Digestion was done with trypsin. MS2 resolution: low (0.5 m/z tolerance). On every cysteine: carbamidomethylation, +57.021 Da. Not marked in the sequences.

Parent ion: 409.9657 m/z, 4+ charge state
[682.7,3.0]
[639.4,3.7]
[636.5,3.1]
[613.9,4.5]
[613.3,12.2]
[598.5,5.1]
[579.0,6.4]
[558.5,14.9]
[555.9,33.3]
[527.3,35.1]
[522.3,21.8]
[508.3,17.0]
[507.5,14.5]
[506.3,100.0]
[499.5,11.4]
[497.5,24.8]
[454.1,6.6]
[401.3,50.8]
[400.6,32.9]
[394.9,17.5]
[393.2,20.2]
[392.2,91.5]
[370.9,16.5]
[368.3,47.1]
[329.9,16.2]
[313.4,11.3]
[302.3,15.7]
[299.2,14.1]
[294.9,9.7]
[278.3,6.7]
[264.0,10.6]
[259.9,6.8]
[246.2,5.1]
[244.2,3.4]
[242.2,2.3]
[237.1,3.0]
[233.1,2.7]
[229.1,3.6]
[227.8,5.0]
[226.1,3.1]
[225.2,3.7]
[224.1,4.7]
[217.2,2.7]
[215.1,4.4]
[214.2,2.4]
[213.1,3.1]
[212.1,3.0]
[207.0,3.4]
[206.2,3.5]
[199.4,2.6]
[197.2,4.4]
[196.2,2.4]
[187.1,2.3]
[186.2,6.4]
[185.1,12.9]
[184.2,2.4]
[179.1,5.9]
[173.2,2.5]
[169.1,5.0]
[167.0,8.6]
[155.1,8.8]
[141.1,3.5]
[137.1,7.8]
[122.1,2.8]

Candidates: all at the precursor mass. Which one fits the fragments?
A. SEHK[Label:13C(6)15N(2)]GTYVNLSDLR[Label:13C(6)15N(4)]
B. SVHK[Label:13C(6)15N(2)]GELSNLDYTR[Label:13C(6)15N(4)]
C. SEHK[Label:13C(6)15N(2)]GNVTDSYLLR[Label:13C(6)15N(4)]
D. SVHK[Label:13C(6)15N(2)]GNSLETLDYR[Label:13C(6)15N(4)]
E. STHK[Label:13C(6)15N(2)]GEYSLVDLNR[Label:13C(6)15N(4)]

Best fit: E
Matching the b and y ions to the spectrum gives 4 for A, 4 for B, 4 for C, 5 for D and 13 for E.

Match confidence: 0.99
Fragment assignments: y1 +R[Label:13C(6)15N(4)] (185.1), y2 +N (299.2), y4 +DL (527.3), b9 2+ (506.3), b10 2+ +V (555.9), b11 2+ +D (613.3), y1-H2O (167.0), b9-H2O 2+ (497.5)